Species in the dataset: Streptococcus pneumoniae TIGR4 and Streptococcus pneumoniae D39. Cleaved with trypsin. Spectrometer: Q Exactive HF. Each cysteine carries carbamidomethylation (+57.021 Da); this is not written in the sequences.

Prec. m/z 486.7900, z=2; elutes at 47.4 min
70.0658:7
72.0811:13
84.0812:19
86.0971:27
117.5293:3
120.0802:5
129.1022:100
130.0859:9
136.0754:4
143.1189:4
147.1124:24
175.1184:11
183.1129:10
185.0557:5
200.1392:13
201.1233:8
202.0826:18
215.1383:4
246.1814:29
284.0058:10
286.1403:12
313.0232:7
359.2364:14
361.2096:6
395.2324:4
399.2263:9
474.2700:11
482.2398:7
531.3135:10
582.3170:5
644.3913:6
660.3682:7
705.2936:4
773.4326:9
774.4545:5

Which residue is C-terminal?
K (lysine).

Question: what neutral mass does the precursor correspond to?
971.565 Da; that is (m/z − 1.00728) times 2.

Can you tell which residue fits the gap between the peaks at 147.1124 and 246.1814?
For a gap of 99.0690, the match is valine (V), with residue mass 99.0684.

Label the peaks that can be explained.
72.0811: immonium V, 84.0812: immonium K-NH3, 86.0971: immonium L/I, 129.1022: y1-H2O, 130.0859: y1-NH3, 147.1124: y1, 183.1129: b2-NH3, 200.1392: b2, 246.1814: y2, 286.1403: int GLD, 361.2096: y3, 399.2263: int LGLD, 531.3135: y5, 644.3913: y6, 773.4326: y7

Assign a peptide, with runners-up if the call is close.
AKELGLDVK (very high, 99%)

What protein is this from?
Translation initiation factor IF-2 (infB, Q04LW0, Streptococcus pneumoniae), residues 24 to 32.

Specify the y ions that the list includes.
y1, y2, y3, y5, y6 and y7.

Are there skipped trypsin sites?
Yes; the enzyme missed 1, after K2.

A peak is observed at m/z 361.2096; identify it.
m/z 361.2096 represents y3, namely the last 3 residues (DVK), charge 1+.